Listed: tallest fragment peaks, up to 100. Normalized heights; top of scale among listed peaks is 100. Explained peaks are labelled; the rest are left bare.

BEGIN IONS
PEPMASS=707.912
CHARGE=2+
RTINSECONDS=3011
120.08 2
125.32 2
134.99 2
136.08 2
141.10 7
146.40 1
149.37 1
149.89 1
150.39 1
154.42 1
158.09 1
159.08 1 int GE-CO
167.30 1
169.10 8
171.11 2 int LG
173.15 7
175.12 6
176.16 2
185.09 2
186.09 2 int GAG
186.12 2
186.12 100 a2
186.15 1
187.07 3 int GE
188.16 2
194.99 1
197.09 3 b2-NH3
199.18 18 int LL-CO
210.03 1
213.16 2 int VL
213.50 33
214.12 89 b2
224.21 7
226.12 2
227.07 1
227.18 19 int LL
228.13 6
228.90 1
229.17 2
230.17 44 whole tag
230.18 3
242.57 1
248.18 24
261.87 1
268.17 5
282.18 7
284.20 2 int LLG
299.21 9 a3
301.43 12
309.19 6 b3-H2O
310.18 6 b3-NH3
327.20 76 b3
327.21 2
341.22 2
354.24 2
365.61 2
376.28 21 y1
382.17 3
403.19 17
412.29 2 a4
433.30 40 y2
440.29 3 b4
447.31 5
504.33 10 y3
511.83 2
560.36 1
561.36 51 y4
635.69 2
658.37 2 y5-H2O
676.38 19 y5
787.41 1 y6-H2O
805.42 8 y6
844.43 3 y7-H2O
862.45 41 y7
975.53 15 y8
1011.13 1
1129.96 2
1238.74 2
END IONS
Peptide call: NVLLLGEDGAGK(+229.16)
Est. probability: 99%
Mods: a TMT 6/10/11-plex tag on K12 | Species: Mus musculus | Measured neutral mass: 1413.809 Da

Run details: Species sampled: Mus musculus. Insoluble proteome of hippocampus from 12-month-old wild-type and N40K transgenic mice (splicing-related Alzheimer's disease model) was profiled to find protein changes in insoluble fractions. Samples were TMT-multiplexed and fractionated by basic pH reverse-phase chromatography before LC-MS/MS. Hippocampus extracted with RIPA; insoluble pellet in 8 M urea/2% SDS, in-gel digestion, TMT labeling, basic pH RP-HPLC into 80 fractions, 2.5 h C18 nanoLC gradient, Q Exactive HF data-dependent MS/MS. Experimental condition: run type: fraction series; material: hippocampus; time: 12 months of age; extract: RIPA-insoluble fraction (8 M urea, 2% SDS); tmt mix: wild type and N40K transgenic; fraction: 35. The protein sample was treated with trypsin for digestion. MS/MS on Q Exactive HF, fragmentation by HCD.